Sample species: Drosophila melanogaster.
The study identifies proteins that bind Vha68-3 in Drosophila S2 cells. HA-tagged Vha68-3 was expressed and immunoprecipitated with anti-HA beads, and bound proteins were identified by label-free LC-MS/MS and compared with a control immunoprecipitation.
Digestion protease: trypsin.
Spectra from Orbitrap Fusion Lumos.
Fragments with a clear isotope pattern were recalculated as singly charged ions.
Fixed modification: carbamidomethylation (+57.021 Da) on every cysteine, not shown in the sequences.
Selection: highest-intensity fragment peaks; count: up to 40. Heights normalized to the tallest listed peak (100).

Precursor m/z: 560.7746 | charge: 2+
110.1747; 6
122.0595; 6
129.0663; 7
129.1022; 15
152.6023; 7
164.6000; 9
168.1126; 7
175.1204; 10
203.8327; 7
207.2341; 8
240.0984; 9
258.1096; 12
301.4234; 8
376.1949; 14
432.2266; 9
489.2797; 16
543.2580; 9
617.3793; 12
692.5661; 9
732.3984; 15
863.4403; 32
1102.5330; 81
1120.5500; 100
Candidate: EQMDKLNSR
Est. probability: 99%
Molecular formula: C44H77N15O17S
Monoisotopic mass: 1119.5343 Da
Precursor error: +0.3 ppm
Share of listed intensity explained: 56%
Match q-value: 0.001
Observed mass: 1119.535 Da
Order not fixed by the main ion series: E1-Q2, N7-S8
Matched peaks: [(175.1204, "y1"), (240.0984, "b2-H2O"), (258.1096, "b2"), (376.1949, "y3"), (432.2266, "y7^2"), (489.2797, "y4"), (617.3793, "y5"), (732.3984, "y6"), (863.4403, "y7"), (1120.5500, "precursor")]